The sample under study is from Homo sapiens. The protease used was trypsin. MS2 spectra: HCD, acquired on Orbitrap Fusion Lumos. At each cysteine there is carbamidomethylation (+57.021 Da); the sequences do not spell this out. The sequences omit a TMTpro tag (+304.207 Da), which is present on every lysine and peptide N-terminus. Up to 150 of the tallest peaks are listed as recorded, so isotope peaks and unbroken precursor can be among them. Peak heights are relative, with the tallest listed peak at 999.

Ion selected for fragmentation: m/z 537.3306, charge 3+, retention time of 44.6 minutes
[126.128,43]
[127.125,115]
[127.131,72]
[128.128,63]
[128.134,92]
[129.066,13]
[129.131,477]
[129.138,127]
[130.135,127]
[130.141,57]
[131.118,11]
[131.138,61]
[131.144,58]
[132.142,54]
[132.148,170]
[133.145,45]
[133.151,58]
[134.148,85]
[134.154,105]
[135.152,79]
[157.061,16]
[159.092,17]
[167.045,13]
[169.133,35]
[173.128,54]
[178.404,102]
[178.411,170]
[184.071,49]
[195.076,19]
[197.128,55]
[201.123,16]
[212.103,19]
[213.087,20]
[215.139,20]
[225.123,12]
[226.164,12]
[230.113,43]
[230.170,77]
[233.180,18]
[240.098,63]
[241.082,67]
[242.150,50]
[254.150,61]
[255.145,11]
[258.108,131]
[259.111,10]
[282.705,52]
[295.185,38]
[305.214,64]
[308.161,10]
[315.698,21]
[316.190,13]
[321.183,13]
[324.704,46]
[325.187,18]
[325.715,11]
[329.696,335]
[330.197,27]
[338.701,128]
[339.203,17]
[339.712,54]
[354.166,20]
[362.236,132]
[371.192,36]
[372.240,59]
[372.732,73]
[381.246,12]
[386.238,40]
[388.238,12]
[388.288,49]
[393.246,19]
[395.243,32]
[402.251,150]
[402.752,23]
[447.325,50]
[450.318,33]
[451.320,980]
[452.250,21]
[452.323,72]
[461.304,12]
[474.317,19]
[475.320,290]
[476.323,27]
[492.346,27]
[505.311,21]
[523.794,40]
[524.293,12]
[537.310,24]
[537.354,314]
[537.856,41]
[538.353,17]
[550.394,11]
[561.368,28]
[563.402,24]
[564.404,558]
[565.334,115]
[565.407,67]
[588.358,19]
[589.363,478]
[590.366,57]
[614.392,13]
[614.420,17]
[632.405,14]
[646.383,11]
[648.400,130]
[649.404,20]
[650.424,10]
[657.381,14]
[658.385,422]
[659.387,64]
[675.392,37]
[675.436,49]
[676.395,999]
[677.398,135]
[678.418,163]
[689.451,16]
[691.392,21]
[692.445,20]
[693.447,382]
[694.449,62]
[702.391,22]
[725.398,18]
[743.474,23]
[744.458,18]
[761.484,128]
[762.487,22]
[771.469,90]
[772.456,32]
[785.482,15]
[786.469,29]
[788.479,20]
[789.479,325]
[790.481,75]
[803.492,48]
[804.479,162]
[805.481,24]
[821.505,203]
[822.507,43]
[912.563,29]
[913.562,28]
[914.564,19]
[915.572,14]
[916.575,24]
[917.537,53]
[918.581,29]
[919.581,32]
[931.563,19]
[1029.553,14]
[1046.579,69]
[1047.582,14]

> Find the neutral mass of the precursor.
1608.970 Da, i.e. (m/z − 1.00728) × 3.

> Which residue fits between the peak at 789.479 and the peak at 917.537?
Delta = 128.058; match: glutamine (Q) (residue mass 128.059).

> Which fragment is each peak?
676.395 b4, 451.320 y1, 564.404 y2, 589.363 b3, 129.131 reporter ion, 658.385 b4-H2O, 693.447 y3, 789.479 b5, 475.320 b2, 821.505 y4, 132.148 reporter ion, 804.479 y4-NH3, 402.251 y4-H2O(2+), 677.398 b4 13C, 362.236 b1, 258.108 int QE, 648.400 a4, 761.484 a5, 130.135 reporter ion, 129.138 reporter ion, 127.125 reporter ion, 134.154 reporter ion, 128.134 reporter ion, 771.469 b5-H2O, 134.148 reporter ion, 135.152 reporter ion, 790.481 b5 13C, 452.323 y1 13C, 127.131 reporter ion, 1046.579 b7, 565.407 y2 13C, 305.214 whole tag, 659.387 b4-H2O 13C, 128.128 reporter ion, 240.098 int QE-H2O, 694.449 y3 13C, 131.138 reporter ion, 131.144 reporter ion, 133.151 reporter ion, 130.141 reporter ion, 590.366 b3 13C, 132.142 reporter ion, 173.128 int SL-CO, 917.537 b6, 282.705 y2(2+), 242.150 int LQ, 447.325 a2, 675.436 y3-H2O, 803.492 y4-H2O, 133.145 reporter ion, 822.507 y4 13C, 126.128 reporter ion, 230.113 int QE-CO, 371.192 int LQE, 772.456 b5-NH3, 561.368 a3, 476.323 b2 13C, 916.575 y5-H2O, 805.481 y4-NH3 13C, 402.752 y4-H2O(2+) 13C, 762.487 a5 13C, 649.404 a4 13C, 201.123 int SL, 1029.553 b7-NH3, 1047.582 b7 13C, 226.164 y1(2+), 259.111 int QE 13C

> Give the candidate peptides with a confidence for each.
GINSLQELK
Chance of being right: 99%